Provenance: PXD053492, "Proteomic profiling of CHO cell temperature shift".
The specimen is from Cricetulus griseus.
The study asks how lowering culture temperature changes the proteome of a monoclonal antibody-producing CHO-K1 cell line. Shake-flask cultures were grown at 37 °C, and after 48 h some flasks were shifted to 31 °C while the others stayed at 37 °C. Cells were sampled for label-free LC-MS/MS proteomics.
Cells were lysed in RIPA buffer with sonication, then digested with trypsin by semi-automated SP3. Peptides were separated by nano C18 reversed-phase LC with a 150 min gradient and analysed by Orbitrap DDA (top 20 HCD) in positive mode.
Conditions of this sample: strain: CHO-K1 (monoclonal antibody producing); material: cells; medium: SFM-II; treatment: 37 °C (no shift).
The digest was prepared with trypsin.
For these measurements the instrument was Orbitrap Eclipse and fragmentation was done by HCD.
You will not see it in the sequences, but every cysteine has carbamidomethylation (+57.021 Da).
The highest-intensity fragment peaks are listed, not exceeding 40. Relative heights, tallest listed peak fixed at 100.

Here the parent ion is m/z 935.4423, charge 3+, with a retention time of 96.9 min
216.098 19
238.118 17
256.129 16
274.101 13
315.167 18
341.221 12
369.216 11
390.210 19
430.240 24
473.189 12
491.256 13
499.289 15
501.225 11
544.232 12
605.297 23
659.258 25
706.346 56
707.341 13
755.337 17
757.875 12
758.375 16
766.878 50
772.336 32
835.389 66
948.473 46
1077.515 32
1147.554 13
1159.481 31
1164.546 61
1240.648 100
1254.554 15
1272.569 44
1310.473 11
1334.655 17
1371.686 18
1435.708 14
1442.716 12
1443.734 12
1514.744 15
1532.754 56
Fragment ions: 390.210 = y3, 491.256 = y4, 605.297 = y5, 706.346 = y6, 835.389 = y7, 948.473 = y8, 1077.515 = y9, 1164.546 = y10, 1334.655 = y12, 1435.708 = y13, 1532.754 = y14, 766.878 = y14++, 274.101 = b3, 544.232 = b6, 659.258 = b7, 772.336 = b8, 1159.481 = b12, 1272.569 = b13, 1514.744 = y14-H2O, 757.875 = y14-H2O++, 758.375 = y14-NH3++, 1254.554 = b13-H2O, 238.118 = internal PTG-H2O, 256.129 = internal PTG
Rank 1: TGDAQADIGSQDLPTGLSELETNTSQR (prob. 99%)
Chemical formula: C113H186N34O49 | Theoretical neutral mass: 2803.3108 Da | Error: -2.0 ppm | Explained intensity: 69% | Cleavages seen: 16 of 26 | Neutral mass: 2803.305 Da | Residues whose order the peaks leave open: T1-D3, A4-A6, G9-D12, G16-L17, S25-R27
Another precursor seems to contribute: SQVLAMPEEITAAVPASR (2+), giving 216.098 = b2, 315.167 = b3, 430.240 = y4, 499.289 = b5, 1240.648 = y12, 1371.686 = y13